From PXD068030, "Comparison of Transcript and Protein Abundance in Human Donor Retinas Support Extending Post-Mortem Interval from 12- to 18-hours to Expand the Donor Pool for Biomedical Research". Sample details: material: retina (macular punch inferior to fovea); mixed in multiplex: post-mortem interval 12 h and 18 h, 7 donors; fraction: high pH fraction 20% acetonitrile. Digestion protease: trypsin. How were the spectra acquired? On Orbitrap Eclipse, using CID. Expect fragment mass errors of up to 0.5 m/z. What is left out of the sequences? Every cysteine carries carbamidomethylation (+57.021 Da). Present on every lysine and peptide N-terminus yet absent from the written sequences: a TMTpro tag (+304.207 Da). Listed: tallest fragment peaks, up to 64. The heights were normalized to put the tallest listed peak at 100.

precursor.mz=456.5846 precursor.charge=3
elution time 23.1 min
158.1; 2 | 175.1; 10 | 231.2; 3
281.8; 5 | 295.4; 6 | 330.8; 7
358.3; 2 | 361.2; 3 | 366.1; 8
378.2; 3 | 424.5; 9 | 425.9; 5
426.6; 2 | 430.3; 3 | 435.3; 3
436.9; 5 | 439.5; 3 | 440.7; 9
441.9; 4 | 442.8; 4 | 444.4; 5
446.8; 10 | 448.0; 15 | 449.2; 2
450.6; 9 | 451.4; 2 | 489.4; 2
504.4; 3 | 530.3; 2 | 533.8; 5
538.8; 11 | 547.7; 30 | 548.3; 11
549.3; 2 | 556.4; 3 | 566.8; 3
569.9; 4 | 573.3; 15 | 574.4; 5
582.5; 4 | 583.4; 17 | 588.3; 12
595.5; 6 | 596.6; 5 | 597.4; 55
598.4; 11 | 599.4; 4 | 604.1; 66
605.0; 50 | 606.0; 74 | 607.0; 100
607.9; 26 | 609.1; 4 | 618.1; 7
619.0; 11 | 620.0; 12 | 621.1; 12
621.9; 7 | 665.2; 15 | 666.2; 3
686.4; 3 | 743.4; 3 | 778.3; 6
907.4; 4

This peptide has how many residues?
Its length is 9 residues.

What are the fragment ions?
175.1	y_1 +R
361.2	y_3 +SV
448.0	y_4 +S
665.2	y_6 +GC
778.3	y_7 +L
907.4	y_8 +E
504.4	b_6^2+
547.7	b_7^2+ +S
597.4	b_8^2+ +V
573.3	b_2-NH3
538.8	b_7-H2O^2+
588.3	b_8-H2O^2+
450.6	prec-H2O^3+
449.2	y_4 iso1
574.4	b_2-NH3 iso1
666.2	y_6 iso1

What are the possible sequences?
1) RELGCSSVR	near certain, 99%

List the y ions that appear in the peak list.
y1, y3, y4, y6, y7 and y8.

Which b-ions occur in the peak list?
b6, b7 and b8.

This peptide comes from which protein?
Ketosamine-3-kinase (FN3KRP, Q9HA64), residues 7 to 15.

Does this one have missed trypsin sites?
missed=1; after R1.